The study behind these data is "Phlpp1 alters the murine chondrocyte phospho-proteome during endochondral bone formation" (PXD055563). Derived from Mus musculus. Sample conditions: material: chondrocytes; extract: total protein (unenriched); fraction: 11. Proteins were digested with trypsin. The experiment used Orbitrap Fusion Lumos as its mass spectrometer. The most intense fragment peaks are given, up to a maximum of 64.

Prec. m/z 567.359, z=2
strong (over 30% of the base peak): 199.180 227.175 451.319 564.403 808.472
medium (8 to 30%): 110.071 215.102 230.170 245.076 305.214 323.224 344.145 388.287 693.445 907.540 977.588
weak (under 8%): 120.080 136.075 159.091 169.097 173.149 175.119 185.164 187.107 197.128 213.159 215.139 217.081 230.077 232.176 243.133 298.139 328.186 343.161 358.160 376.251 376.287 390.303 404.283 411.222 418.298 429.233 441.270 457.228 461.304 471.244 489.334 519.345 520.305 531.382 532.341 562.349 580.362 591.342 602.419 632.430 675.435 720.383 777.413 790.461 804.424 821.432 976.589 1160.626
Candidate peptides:
- IIVDELK(tmtpro) (confident)
Monoisotopic mass: 1132.7028 Da
Explained intensity: 73%
Cleavages seen: 5 of 6
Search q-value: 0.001
Peaks accounted for: 451.319 (y1) | 199.180 (a2) | 227.175 (b2) | 564.403 (y2) | 808.472 (y4) | 693.445 (y3) | 907.540 (y5) | 305.214 (intact tag) | 215.102 (int(VD)) | 344.145 (int(VDE)) | 245.076 (int(DE)) | 675.435 (y3-H2O) | 358.160 (int(DEL)) | 185.164 (int(IV-CO)) | 187.107 (int(VD-CO)) | 328.186 (int(IVD)) | 457.228 (int(IVDE)) | 441.270 (b4) | 217.081 (int(DE-CO)) | 215.139 (int(EL-CO)) | 213.159 (int(IV)) | 790.461 (y4-H2O) | 243.133 (int(EL))